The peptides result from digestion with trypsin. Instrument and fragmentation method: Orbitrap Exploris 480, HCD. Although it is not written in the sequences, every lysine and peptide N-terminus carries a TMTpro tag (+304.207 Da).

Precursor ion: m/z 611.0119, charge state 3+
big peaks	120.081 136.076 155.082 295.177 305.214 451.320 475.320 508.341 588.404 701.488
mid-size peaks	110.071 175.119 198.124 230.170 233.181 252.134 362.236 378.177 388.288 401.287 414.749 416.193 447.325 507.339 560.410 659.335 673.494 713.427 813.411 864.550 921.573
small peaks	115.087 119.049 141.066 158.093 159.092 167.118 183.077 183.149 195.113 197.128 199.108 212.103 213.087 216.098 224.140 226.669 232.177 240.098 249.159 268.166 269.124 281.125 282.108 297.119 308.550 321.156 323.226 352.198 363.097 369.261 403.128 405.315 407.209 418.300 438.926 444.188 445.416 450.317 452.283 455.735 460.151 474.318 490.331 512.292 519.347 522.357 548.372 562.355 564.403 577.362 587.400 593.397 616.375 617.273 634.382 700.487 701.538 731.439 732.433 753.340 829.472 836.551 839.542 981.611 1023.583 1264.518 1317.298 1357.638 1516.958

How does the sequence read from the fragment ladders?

For the precursor at m/z 611.0119 in charge state 3+, the neutral mass is 1830.014 Da.

y ladder, read from the C-terminal end, beginning with water plus a proton (19.018):
y1 451.320: +432.302 = K(+304.21)
y2 508.341: +57.021 = G
y3 659.335: +150.994 = C(+47.98)
y5 813.411: +154.076 = a gap (could be G + P, in either order)
Taking the last y ion from MH+ leaves 1017.61 = a gap that this step does not resolve

Starting from a proton (1.007), the b series reads from the N-terminus:
b1 362.236: +361.229 = G with the terminal +304.21
b2 475.320: +113.084 = L/I
b3 588.404: +113.084 = L/I
b4 701.488: +113.084 = L/I
b5 864.550: +163.062 = Y
b6 921.573: +57.023 = G

Between the cleavages of b 921.573 and y 813.411, by the precursor mass: 97.04 = P

Reading, N- to C-terminus: GLLLYGP<gap 154.076>C[+47.9847]GK (unresolved stretches are given as masses). Read L as L or I.

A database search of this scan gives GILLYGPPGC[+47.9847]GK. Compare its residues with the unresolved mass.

Gap 154.076 -> PG (154.074)
Peptide mass: 1830.021 Da (calculated).

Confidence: 90%
Peak labels: 136.076 (imm(Y)) | 155.082 (int(GP)) | 167.118 (int(PP-CO)) | 195.113 (int(PP)) | 252.134 (int(GPP)) | 305.214 (tag ion) | 362.236 (b1) | 363.097 (int(PGC[+47.9847]G)) | 403.128 (int(PPGC[+47.9847])) | 407.209 (y5++) | 447.325 (a2) | 451.320 (y1) | 455.735 (y6++) | 460.151 (int(PPGC[+47.9847]G)) | 475.320 (b2) | 490.331 (y2-H2O) | 508.341 (y2) | 560.410 (a3) | 588.404 (b3) | 659.335 (y3) | 673.494 (a4) | 701.488 (b4) | 813.411 (y5) | 836.551 (a5) | 864.550 (b5) | 921.573 (b6)